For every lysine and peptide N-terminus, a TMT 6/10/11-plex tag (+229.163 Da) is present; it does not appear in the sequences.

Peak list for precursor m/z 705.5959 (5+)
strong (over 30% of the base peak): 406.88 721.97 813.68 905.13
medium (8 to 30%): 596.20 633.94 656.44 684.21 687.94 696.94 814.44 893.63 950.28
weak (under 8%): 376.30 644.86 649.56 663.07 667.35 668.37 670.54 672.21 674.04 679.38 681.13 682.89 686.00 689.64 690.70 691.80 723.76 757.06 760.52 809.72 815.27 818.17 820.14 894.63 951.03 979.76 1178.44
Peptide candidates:
- LFGFKEDPFVFIPEDDPLFPPIEK 0.90
PTMs: only the fixed ones
Calculated mass: 3522.9299 Da
Precursor error: +3.7 ppm
Cleavages seen: 6 of 23
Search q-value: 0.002
Source protein: RNA cytosine C(5)-methyltransferase NSUN2 (NSUN2, Q08J23)
Measured neutral mass: 3522.943 Da
Peak assignments:
- y1, 376.30
- y5++, 406.88
- y12++, 813.68
- b8++, 696.94
- b10++, 820.14
- b11++, 893.63
- b12++, 950.28
- b8-H2O++, 687.94

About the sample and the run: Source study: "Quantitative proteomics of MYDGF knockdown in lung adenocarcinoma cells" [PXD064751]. This sample is of Homo sapiens origin. Protease for the digest: trypsin. Fragmentation by CID; spectra measured on Orbitrap Fusion Lumos. The fragment scans are low resolution (about ±0.5 m/z).